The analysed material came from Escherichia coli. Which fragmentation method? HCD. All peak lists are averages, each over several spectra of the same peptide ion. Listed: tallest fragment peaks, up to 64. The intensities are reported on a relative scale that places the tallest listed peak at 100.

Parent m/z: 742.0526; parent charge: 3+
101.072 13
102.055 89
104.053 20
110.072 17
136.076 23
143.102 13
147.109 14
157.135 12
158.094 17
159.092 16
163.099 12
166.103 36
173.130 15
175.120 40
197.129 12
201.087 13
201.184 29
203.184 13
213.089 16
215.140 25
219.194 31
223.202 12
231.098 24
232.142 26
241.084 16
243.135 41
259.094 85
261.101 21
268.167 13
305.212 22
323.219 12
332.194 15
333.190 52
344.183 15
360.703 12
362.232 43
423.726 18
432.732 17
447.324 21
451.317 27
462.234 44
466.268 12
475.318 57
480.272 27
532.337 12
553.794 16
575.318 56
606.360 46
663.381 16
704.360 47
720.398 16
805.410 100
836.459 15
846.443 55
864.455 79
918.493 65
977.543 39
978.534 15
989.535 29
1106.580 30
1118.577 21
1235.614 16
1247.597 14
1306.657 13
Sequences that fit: {"[+304.2054]-GIMGGGSLEEALTELETGR": 0.99}
Molecular formula: C86[13C]7H158N25[15N]O34S
Protein: NADH-quinone oxidoreductase subunit G (nuoG, P33602)
Organism: Escherichia coli
Order not shown by the fragments: G6-S7
Peak identities:
101.072 13 unassigned
102.055 89 immonium E
104.053 20 immonium M
110.072 17 unassigned
136.076 23 unassigned
143.102 13 unassigned
147.109 14 unassigned
157.135 12 unassigned
158.094 17 y1-NH3
159.092 16 unassigned
163.099 12 unassigned
166.103 36 unassigned
173.130 15 unassigned
175.120 40 y1
197.129 12 int. LT-H2O
201.087 13 int. EA
201.184 29 unassigned
203.184 13 unassigned
213.089 16 int. TE-H2O
215.140 25 int. LT
219.194 31 unassigned
223.202 12 unassigned
231.098 24 int. TE
232.142 26 y2
241.084 16 int. EE-H2O
243.135 41 int. LE
259.094 85 int. EE
261.101 21 unassigned
268.167 13 unassigned
305.212 22 intact tag
323.219 12 unassigned
332.194 15 unassigned
333.190 52 y3
344.183 15 int. LTE
360.703 12 unassigned
362.232 43 b1
423.726 18 unassigned
432.732 17 unassigned
447.324 21 a2
451.317 27 unassigned
462.234 44 y4
466.268 12 unassigned
475.318 57 b2
480.272 27 unassigned
532.337 12 unassigned
553.794 16 unassigned
575.318 56 y5
606.360 46 b3
663.381 16 b4
704.360 47 y6
720.398 16 b5
805.410 100 y7
836.459 15 a7
846.443 55 b7-H2O
864.455 79 b7
918.493 65 y8
977.543 39 b8
978.534 15 b8 M+1
989.535 29 y9
1106.580 30 b9
1118.577 21 y10
1235.614 16 b10
1247.597 14 y11
1306.657 13 b11